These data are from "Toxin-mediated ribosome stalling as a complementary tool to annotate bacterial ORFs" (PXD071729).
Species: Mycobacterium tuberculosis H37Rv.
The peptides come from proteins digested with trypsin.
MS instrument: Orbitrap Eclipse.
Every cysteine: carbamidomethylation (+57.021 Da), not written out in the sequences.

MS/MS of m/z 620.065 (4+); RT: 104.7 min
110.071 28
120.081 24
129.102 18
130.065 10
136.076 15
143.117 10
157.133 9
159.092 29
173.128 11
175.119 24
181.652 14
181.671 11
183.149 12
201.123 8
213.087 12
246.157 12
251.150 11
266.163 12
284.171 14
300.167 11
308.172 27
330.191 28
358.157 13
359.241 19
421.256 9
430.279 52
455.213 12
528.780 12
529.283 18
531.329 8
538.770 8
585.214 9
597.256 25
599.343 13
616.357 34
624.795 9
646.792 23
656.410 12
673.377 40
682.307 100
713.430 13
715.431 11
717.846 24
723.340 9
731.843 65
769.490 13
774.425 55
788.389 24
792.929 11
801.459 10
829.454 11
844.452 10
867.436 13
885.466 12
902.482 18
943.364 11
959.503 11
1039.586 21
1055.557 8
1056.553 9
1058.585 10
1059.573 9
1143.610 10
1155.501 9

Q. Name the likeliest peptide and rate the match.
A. AVHLKDDGMHGSDVIQTGWALAR (prob. 99%)

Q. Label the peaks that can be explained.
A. 110.071 H immonium; 143.117 a2; 159.092 W immonium; 175.119 y1; 246.157 y2; 251.150 internal HL; 300.167 y5-NH3++; 308.172 b3; 359.241 y3; 421.256 b4; 430.279 y4; 455.213 b13+++; 616.357 y5; 624.795 b12++; 673.377 y6; 682.307 b13++; 731.843 b14++; 774.425 y7; 788.389 b15++; 885.466 y8-NH3; 902.482 y8

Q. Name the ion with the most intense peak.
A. The ion at m/z 682.307 is b13++, corresponding to the first 13 residues (AVHLKDDGMHGSD), charge 2+.

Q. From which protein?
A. Electron transfer flavoprotein subunit beta (etfB, P9WNG7), residues 88 to 110.